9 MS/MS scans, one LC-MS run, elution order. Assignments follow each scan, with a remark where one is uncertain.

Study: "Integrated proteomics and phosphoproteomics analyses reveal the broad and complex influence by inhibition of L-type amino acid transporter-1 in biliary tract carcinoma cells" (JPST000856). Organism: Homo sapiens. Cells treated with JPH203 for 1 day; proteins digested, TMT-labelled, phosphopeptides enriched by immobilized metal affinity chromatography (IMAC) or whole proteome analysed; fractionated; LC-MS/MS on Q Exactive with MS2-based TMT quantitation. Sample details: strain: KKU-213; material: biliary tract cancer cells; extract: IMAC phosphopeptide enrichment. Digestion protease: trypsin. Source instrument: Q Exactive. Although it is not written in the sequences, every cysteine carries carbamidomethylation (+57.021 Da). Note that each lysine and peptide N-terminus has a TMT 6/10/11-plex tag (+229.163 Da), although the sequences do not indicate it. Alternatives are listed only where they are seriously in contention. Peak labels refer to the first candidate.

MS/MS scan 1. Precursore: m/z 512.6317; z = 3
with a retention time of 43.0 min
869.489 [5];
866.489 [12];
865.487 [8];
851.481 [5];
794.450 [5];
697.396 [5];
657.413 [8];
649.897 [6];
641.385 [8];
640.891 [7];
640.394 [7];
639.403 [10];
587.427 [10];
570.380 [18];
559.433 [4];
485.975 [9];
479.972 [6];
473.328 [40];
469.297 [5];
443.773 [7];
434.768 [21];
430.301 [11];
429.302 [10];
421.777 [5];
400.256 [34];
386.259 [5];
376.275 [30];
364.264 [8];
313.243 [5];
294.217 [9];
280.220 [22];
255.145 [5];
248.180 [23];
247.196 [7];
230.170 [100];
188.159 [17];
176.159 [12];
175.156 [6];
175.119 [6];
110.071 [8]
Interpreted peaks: {"376.28": "y1+", "473.33": "y2+", "570.38": "y3+", "587.43": "b1+", "294.22": "b1++", "400.26": "b3++", "639.40": "y4-H3PO4+", "851.48": "y6-H3PO4+", "434.77": "b4-H3PO4++", "559.43": "a1+", "479.97": "precursor-H3PO4+++", "230.17": "cleaved tag"}
Ranked matches: {"KPDS(+79.97)PPK": "firm"}
Precursor error: +0.3 ppm

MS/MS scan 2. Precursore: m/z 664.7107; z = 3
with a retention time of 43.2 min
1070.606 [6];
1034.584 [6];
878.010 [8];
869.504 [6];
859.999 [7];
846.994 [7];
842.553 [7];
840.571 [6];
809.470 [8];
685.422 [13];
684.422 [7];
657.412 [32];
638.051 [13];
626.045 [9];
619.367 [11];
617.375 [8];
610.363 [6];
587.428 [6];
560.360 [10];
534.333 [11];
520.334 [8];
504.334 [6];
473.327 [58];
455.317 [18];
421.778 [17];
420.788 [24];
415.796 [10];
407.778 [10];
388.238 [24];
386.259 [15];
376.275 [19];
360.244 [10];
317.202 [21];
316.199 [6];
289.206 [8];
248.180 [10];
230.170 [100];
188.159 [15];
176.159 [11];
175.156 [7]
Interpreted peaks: {"376.28": "y1+", "504.33": "y2+", "587.43": "b1+", "840.57": "b4-H3PO4+", "420.79": "b4-H3PO4++", "230.17": "cleaved tag"}
Ranked matches: {"KVAT(+79.97)PPNQNQK": "good"}
Precursor error: -3.6 ppm

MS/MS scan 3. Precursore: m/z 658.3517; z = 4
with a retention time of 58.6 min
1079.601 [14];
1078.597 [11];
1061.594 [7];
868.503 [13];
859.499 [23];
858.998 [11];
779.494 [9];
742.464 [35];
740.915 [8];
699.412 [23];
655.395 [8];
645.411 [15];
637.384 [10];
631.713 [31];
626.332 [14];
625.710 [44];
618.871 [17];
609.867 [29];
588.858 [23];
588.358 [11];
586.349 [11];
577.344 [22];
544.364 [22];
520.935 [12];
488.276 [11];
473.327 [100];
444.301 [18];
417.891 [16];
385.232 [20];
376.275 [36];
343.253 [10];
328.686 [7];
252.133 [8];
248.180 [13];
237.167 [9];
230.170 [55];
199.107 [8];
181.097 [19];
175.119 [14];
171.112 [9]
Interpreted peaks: {"376.28": "y1+", "473.33": "y2+", "237.17": "y2++", "544.36": "y3+", "645.41": "y4+", "742.46": "y5+", "328.69": "b4-H3PO4++", "626.33": "b7-H3PO4++", "230.17": "cleaved tag"}
Ranked matches: {"NRSS(+79.97)GKT(+79.97)PETLVPTAPK": "tentative", "NRS(+79.97)SGKT(+79.97)PETLVPTAPK": "speculative", "NRSS(+79.97)GKTPET(+79.97)LVPTAPK": "speculative", "NRS(+79.97)SGKTPET(+79.97)LVPTAPK": "speculative"}

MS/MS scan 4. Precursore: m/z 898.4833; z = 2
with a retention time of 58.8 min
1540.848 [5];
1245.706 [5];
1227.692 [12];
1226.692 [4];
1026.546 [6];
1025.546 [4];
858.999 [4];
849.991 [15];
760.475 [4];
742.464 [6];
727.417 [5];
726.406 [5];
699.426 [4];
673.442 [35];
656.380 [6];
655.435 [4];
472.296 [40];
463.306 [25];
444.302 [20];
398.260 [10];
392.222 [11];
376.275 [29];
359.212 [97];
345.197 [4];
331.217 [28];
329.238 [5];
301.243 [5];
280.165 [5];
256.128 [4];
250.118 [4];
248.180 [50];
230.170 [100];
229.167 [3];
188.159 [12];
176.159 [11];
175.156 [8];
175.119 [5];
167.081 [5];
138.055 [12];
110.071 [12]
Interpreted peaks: {"376.28": "y1+", "463.31": "y2+", "673.44": "y4+", "760.48": "y5+", "359.21": "b1+", "472.30": "b2+", "656.38": "b4+", "727.42": "b5+", "655.44": "y4-H2O+", "742.46": "y5-H2O+", "1226.69": "y10-H3PO4+", "1025.55": "b8-H3PO4+", "331.22": "a1+", "444.30": "a2+", "699.43": "a5+", "256.13": "internal-PSA", "230.17": "cleaved tag"}
Ranked matches: {"EIPSAT(+79.97)QSPISK": "fair", "EIPSATQS(+79.97)PISK": "speculative"}

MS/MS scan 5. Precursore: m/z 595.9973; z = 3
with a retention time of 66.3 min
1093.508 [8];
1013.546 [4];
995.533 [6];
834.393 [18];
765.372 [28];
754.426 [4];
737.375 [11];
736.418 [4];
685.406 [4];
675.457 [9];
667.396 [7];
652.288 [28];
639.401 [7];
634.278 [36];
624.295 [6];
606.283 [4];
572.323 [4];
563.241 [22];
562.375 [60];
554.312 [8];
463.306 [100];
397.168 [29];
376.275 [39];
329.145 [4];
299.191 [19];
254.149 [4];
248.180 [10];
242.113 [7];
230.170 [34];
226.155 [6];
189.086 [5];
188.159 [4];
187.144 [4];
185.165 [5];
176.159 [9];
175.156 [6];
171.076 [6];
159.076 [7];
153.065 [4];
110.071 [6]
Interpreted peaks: {"376.28": "y1+", "463.31": "y2+", "562.38": "y3+", "675.46": "y4+", "397.17": "b1+", "652.29": "b4+", "765.37": "b5+", "563.24": "b3-H2O+", "554.31": "b4-H3PO4+", "634.28": "b4-H2O+", "667.40": "b5-H3PO4+", "754.43": "b6-H3PO4+", "834.39": "b6-H2O+", "1013.55": "b9-H3PO4+", "1093.51": "b9-H2O+", "624.30": "a4+", "737.38": "a5+", "159.08": "internal-SA", "171.08": "internal-ST-H2O", "189.09": "internal-ST", "230.17": "cleaved tag"}
Ranked matches: {"S(+79.97)PSAISTGTLVSK": "firm"}
Precursor error: +0.6 ppm

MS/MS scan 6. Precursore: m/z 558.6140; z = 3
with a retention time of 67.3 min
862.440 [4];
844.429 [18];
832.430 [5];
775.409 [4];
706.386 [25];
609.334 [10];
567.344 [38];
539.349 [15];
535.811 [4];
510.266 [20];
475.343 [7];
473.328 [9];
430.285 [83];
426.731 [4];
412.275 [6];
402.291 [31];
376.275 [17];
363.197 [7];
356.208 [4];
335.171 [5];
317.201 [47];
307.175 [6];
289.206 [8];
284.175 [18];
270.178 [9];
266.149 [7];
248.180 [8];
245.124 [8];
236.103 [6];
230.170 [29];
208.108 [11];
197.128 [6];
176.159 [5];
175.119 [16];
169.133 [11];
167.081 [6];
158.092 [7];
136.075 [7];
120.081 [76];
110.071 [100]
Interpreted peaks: {"175.12": "y1+", "363.20": "y3+", "510.27": "y4+", "609.33": "y5+", "706.39": "y6+", "317.20": "b1+", "430.29": "b2+", "567.34": "b3+", "284.18": "b3++", "158.09": "y1-NH3+", "245.12": "y2-NH3+", "775.41": "y7-H3PO4+", "862.44": "y8-H3PO4+", "412.28": "b2-H2O+", "289.21": "a1+", "402.29": "a2+", "539.35": "a3+", "169.13": "internal-PV-CO", "197.13": "internal-PV", "110.07": "imm. H", "120.08": "imm. F", "230.17": "cleaved tag"}
Ranked matches: {"SIHFSS(+79.97)PVFTSR": "good", "SIHFS(+79.97)SPVFTSR": "speculative"}
Precursor error: +1.5 ppm

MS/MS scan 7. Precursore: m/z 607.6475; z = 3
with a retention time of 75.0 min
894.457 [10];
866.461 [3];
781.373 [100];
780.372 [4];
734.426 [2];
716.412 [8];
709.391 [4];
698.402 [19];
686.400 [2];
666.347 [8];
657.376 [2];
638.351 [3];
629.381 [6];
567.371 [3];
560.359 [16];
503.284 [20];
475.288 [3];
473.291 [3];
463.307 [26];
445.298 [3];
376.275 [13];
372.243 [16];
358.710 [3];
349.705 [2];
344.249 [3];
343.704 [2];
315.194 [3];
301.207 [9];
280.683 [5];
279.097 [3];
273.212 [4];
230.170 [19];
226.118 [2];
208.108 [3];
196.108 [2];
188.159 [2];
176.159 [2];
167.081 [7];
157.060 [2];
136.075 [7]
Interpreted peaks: {"376.28": "y1+", "463.31": "y2+", "560.36": "y3+", "280.68": "y3++", "301.21": "b1+", "372.24": "b2+", "503.28": "b3+", "666.35": "b4+", "781.37": "b5+", "894.46": "b6+", "445.30": "y2-H2O+", "629.38": "y4-H3PO4+", "315.19": "y4-H3PO4++", "716.41": "y5-H3PO4+", "358.71": "y5-H3PO4++", "273.21": "a1+", "344.25": "a2+", "475.29": "a3+", "638.35": "a4+", "866.46": "a6+", "279.10": "internal-YD", "136.08": "imm. Y", "230.17": "cleaved tag"}
Ranked matches: {"AAMYDIISS(+79.97)PSK": "firm"}
Precursor error: +0.5 ppm

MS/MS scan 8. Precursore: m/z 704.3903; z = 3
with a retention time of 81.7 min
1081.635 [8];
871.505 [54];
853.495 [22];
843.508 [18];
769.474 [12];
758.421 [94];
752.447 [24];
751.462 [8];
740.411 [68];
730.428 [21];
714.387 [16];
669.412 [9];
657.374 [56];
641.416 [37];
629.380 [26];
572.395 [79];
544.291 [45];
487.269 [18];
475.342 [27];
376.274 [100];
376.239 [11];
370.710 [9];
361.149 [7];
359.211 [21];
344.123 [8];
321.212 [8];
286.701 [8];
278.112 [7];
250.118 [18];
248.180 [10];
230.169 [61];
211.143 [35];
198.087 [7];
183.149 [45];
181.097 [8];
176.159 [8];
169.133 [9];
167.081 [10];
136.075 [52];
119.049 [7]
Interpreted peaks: {"376.27": "y1+", "475.34": "y2+", "572.40": "y3+", "286.70": "y3++", "359.21": "b1+", "487.27": "b2+", "544.29": "b3+", "657.37": "b4+", "758.42": "b5+", "871.51": "b6+", "1081.64": "b8+", "641.42": "y4-H3PO4+", "321.21": "y4-H3PO4++", "769.47": "y5-H3PO4+", "740.41": "b5-H2O+", "853.50": "b6-H2O+", "629.38": "a4+", "730.43": "a5+", "843.51": "a6+", "183.15": "internal-LP-CO", "211.14": "internal-LP", "136.08": "imm. Y", "230.17": "cleaved tag"}
Ranked matches: {"EQGLTLPLYQS(+79.97)PVK": "firm"}
Precursor error: +0.5 ppm

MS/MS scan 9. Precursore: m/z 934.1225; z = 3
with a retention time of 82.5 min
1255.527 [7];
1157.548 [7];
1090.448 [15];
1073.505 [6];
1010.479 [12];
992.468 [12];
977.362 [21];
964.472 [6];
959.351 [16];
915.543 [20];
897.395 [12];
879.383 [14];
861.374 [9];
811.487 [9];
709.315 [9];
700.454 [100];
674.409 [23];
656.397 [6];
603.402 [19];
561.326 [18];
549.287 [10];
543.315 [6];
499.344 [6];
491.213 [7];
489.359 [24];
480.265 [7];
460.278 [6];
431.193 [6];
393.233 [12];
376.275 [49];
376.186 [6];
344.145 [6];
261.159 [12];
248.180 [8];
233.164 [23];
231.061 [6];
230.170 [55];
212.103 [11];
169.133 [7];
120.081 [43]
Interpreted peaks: {"376.28": "y1+", "489.36": "y2+", "603.40": "y3+", "700.45": "y4+", "915.54": "y6+", "393.23": "b1+", "480.27": "b2+", "1255.53": "b8+", "811.49": "y5-NH3+", "549.29": "b3-H3PO4+", "709.32": "b4-H3PO4+", "897.40": "b6-H3PO4+", "977.36": "b6-H2O+", "1010.48": "b7-H3PO4+", "1090.45": "b7-H2O+", "1157.55": "b8-H3PO4+", "212.10": "internal-PN", "231.06": "internal-DD", "233.16": "internal-IF-CO", "261.16": "internal-IF", "344.15": "internal-LDD", "376.19": "internal-FLD", "491.21": "internal-FLDD", "120.08": "imm. F", "230.17": "cleaved tag"}
Ranked matches: {"YSS(+79.97)CSTIFLDDSTVSQPNLK": "fair", "YSSCS(+79.97)TIFLDDSTVSQPNLK": "speculative"}